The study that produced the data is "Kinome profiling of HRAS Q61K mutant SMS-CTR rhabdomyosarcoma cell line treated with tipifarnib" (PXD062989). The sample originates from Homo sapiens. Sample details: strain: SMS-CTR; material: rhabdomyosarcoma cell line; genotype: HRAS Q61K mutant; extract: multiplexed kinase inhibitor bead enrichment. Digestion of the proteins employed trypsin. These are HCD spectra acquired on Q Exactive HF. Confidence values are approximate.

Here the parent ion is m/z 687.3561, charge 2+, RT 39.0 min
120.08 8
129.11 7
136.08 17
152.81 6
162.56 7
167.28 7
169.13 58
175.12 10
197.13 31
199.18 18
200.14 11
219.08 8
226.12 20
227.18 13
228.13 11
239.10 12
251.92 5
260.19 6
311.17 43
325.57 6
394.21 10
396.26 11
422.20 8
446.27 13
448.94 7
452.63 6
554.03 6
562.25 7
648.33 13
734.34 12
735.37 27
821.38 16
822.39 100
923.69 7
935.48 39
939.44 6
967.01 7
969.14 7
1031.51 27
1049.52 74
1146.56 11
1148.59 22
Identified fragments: y1 +R 175.12, y4 +LTG 446.27, y6 +SD 648.33, y7 +S 735.37, y8 +S 822.39, y9 +I 935.48, y10 +N 1049.52, y11 +V 1148.59, b3 +GAP 226.12, y10-H2O 1031.51, b5-NH3 422.20, internal PV-CO 169.13, internal PV 197.13, internal NI-CO 200.14, internal NI 228.13, internal PVN 311.17
Candidate: GAPVNISSSDLTGR, probability 99%
Molecular formula: C56H96N18O22
Monoisotopic mass: 1372.6947 Da
Share of listed intensity explained: 69%
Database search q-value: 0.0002
Order taken from the database: G1-P3, S9-D10, L11-G13